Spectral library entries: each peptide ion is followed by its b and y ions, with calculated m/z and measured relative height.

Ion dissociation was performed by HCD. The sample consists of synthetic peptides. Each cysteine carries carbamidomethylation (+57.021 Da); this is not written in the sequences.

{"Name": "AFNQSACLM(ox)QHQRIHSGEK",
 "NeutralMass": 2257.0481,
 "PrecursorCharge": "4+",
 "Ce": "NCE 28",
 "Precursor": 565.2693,
 "mz": [147.113, 219.113, 333.156, 413.730, 420.209, 461.214, 477.759, 493.921, 546.289, 547.265, 557.268, 570.944, 599.954, 610.318, 642.641, 680.655, 683.836, 729.678, 740.378, 820.393, 855.912, 899.428, 963.447],
 "intensity": [0.09, 0.61, 0.14, 0.02, 0.08, 0.07, 0.08, 0.05, 0.11, 0.35, 0.09, 0.53, 1.00, 0.11, 0.24, 0.78, 0.18, 0.05, 0.28, 0.35, 0.35, 0.97, 0.05],
 "ion": ["y(1)", "b(2)", "b(3)", "y(7)^2", "y(4)", "b(4)", "y(8)^2", "y(12)^3", "y(9)^2", "y(13)^3", "y(5)", "y(14)^3", "y(15)^3", "y(10)^2", "y(16)^3", "y(17)^3", "y(11)^2", "y(18)^3", "y(12)^2", "y(13)^2", "y(14)^2", "y(15)^2", "b(16)^2"]}

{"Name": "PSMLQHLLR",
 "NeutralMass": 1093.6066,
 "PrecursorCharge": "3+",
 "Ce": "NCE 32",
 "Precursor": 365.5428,
 "mz": [175.119, 185.092, 269.677, 288.203, 316.133, 390.248, 401.287, 455.768, 499.284, 538.346, 666.405, 779.489],
 "intensity": [0.83, 0.14, 0.27, 0.46, 0.25, 0.12, 0.83, 0.05, 0.10, 1.00, 0.93, 0.68],
 "ion": ["y(1)", "b(2)", "y(4)^2", "y(2)", "b(3)", "y(6)^2", "y(3)", "y(7)^2", "y(8)^2", "y(4)", "y(5)", "y(6)"]}

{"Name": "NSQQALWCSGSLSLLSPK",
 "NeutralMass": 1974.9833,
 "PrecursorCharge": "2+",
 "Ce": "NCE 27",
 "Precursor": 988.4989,
 "mz": [147.113, 202.082, 244.166, 330.141, 331.198, 444.282, 458.199, 529.237, 557.366, 642.321, 644.398, 757.482, 823.932, 828.400, 844.514, 887.961, 901.535, 931.477, 1075.463, 1148.598, 1219.516, 1332.600, 1334.677, 1447.761, 1518.798, 1645.800, 1646.857, 1732.832],
 "intensity": [0.02, 0.04, 0.31, 0.15, 0.42, 0.08, 0.20, 0.46, 0.08, 0.41, 0.15, 0.05, 0.04, 0.23, 0.06, 0.09, 0.22, 0.02, 0.02, 0.96, 0.01, 0.01, 1.00, 0.37, 0.24, 0.02, 0.08, 0.01],
 "ion": ["y(1)", "b(2)", "y(2)", "b(3)", "y(3)", "y(4)", "b(4)", "b(5)", "y(5)", "b(6)", "y(6)", "y(7)", "y(15)^2", "b(7)", "y(8)", "y(16)^2", "y(9)", "y(17)^2", "b(9)", "y(11)", "b(11)", "b(12)", "y(12)", "y(13)", "y(14)", "b(15)", "y(15)", "b(16)"]}

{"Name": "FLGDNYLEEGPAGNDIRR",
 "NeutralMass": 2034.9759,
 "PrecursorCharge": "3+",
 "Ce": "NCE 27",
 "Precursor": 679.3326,
 "mz": [261.160, 318.181, 433.208, 444.304, 478.257, 542.778, 607.300, 663.842, 745.373, 802.395, 859.908, 888.419, 944.961],
 "intensity": [0.13, 0.01, 0.01, 0.01, 0.04, 0.04, 0.07, 0.13, 0.06, 0.11, 0.06, 1.00, 0.09],
 "ion": ["b(2)", "b(3)", "b(4)", "y(3)", "y(9)^2", "y(10)^2", "y(11)^2", "y(12)^2", "y(13)^2", "y(14)^2", "y(15)^2", "y(16)^2", "y(17)^2"]}

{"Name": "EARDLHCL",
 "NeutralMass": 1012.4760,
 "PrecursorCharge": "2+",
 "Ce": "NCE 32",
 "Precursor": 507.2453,
 "mz": [132.102, 201.087, 292.133, 357.188, 361.683, 429.191, 441.698, 442.724, 472.215, 542.276, 585.299, 657.302, 722.358, 882.389, 884.441],
 "intensity": [0.05, 0.02, 0.60, 0.03, 0.44, 0.11, 0.36, 0.07, 0.36, 0.04, 0.36, 0.02, 1.00, 0.02, 0.01],
 "ion": ["y(1)", "b(2)", "y(2)", "b(3)", "b(6)^2", "y(3)", "b(7)^2", "y(7)^2", "b(4)", "y(4)", "b(5)", "y(5)", "b(6)", "b(7)", "y(7)"]}

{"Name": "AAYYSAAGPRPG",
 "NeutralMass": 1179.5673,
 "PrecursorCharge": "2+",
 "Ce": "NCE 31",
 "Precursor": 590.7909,
 "mz": [143.081, 173.092, 306.145, 426.246, 438.222, 469.208, 483.267, 554.305, 556.240, 625.342, 627.277, 712.374, 875.437, 1008.490, 1038.500],
 "intensity": [0.06, 0.08, 0.29, 0.14, 0.01, 0.02, 0.45, 0.42, 0.03, 0.37, 0.03, 1.00, 0.51, 0.03, 0.14],
 "ion": ["b(2)", "y(2)", "b(3)", "y(4)", "y(9)^2", "b(4)", "y(5)", "y(6)", "b(5)", "y(7)", "b(6)", "y(8)", "y(9)", "b(10)", "y(10)"]}

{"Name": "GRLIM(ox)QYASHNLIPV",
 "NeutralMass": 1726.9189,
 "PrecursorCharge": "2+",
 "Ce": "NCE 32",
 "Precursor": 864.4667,
 "mz": [215.139, 587.295, 644.317, 644.821, 700.859, 701.363, 757.401, 757.905, 878.455, 949.492, 1036.524, 1173.583, 1400.710, 1513.794, 1514.804],
 "intensity": [0.17, 0.15, 1.00, 0.38, 0.49, 0.23, 0.08, 0.05, 0.02, 0.04, 0.08, 0.02, 0.01, 0.02, 0.01],
 "ion": ["y(2)", "b(10)^2", "b(11)^2", "y(11)^2", "b(12)^2", "y(12)^2", "b(13)^2", "y(13)^2", "b(7)", "b(8)", "b(9)", "b(10)", "b(12)", "b(13)", "y(13)"]}

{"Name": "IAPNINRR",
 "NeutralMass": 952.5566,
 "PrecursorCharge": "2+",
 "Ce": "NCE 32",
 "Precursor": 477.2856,
 "mz": [175.119, 185.128, 331.220, 385.225, 420.744, 558.347, 672.390, 769.443, 779.452],
 "intensity": [0.24, 0.09, 0.02, 1.00, 0.44, 0.03, 0.04, 0.18, 0.05],
 "ion": ["y(1)", "b(2)", "y(2)", "y(6)^2", "y(7)^2", "y(4)", "y(5)", "y(6)", "b(7)"]}

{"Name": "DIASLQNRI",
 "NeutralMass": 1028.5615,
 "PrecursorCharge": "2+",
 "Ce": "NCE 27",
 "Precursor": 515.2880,
 "mz": [229.118, 288.203, 300.155, 322.198, 365.714, 387.187, 401.233, 402.246, 530.305, 643.389, 730.421, 801.458],
 "intensity": [0.58, 0.03, 0.21, 0.06, 0.04, 0.09, 0.18, 0.13, 0.35, 0.23, 0.58, 1.00],
 "ion": ["b(2)", "y(2)", "b(3)", "y(5)^2", "y(6)^2", "b(4)", "y(7)^2", "y(3)", "y(4)", "y(5)", "y(6)", "y(7)"]}